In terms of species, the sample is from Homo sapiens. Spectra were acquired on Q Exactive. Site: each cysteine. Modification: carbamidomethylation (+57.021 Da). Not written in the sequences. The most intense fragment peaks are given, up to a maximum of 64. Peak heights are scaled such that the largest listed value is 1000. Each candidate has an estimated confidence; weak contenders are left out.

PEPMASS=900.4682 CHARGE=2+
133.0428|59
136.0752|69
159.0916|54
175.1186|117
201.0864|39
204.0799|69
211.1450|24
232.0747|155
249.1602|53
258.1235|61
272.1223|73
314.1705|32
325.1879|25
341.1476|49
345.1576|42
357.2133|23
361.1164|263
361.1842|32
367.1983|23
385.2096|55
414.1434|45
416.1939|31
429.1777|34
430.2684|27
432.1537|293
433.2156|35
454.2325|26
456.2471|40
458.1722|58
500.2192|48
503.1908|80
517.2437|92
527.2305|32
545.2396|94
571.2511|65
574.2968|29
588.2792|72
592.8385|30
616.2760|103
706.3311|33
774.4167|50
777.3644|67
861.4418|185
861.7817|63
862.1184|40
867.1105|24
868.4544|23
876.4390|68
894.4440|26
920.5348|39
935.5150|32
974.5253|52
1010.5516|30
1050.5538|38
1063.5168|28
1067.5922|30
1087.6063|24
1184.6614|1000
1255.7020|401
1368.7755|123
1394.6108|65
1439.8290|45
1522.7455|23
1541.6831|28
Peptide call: CAEALAPLLSSLNVADR [99%]
Modifications: only the fixed ones
Formula: C76H130N22O26S
Mass error: -1.6 ppm
Matched intensity: 70%
Bonds covered: 12 of 16
Source protein: Serine/threonine-protein phosphatase 6 regulatory ankyrin repeat subunit C (ANKRD52, Q8NB46)
Species: Homo sapiens
Ion assignments: 1184.6614 y(11), 1255.7020 y(12), 432.1537 b(4), 361.1164 b(3), 861.4418 y(8), 232.0747 b(2), 1368.7755 y(13), 175.1186 y(1), 616.2760 b(6), 545.2396 b(5), 517.2437 a(5), 272.1223 internal-AEA, 588.2792 a(6), 204.0799 a(2), 133.0428 a(1), 385.2096 internal-AEAL, 974.5253 y(9), 774.4167 y(7), 1439.8290 y(14), 414.1434 b(4)-18, 201.0864 internal-AE, 361.1842 y(3), 314.1705 internal-EAL, 527.2305 b(5)-18, 592.8385 y(11)^2, 574.2968 y(5), 1087.6063 y(10), 211.1450 internal-PL